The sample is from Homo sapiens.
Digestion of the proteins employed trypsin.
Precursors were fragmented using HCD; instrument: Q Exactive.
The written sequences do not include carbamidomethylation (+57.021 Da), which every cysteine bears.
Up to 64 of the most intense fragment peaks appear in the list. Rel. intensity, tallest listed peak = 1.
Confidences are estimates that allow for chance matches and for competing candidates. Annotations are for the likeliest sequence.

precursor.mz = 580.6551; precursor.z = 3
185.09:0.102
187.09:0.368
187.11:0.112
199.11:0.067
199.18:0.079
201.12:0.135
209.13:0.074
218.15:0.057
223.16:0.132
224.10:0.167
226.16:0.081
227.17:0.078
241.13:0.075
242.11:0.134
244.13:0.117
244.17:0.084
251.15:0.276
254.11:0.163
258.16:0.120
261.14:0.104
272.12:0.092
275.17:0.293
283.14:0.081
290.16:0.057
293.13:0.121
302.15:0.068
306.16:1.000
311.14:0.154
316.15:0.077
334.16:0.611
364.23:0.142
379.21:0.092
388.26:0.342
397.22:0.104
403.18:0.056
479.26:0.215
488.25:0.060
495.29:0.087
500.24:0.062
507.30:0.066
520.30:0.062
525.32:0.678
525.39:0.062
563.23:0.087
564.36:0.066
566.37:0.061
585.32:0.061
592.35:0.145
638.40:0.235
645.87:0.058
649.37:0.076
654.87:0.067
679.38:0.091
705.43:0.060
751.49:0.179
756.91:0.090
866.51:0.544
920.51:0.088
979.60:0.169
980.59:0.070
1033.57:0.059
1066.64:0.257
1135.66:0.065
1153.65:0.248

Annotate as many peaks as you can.
ion	m/z
int. PS	185.09
int. LI-CO	199.18
y_2-NH3	201.12
y_2	218.15
int. IH-CO	223.16
int. GPS-H2O	224.10
int. LI	227.17
int. GPS	242.11
int. IH	251.15
int. PSS-H2O	254.11
int. PSS	272.12
y_3	275.17
a_2	306.16
b_2-H2O	316.15
b_2	334.16
int. LIH	364.23
int. HLGA	379.21
y_4	388.26
int. SSID	403.18
int. DLIH	479.26
int. PSSID	500.24
y_5	525.32
y_6	638.40
y_7	751.49
y_8	866.51
y_9	979.60
y_10	1066.64
y_11-H2O	1135.66
y_11	1153.65

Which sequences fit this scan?
- FWVGPSSIDLIHLGAK | almost certain, 99%

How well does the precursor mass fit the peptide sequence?
Theory gives m/z 580.6542; the error is then +1.6 ppm.

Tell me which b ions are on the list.
b2.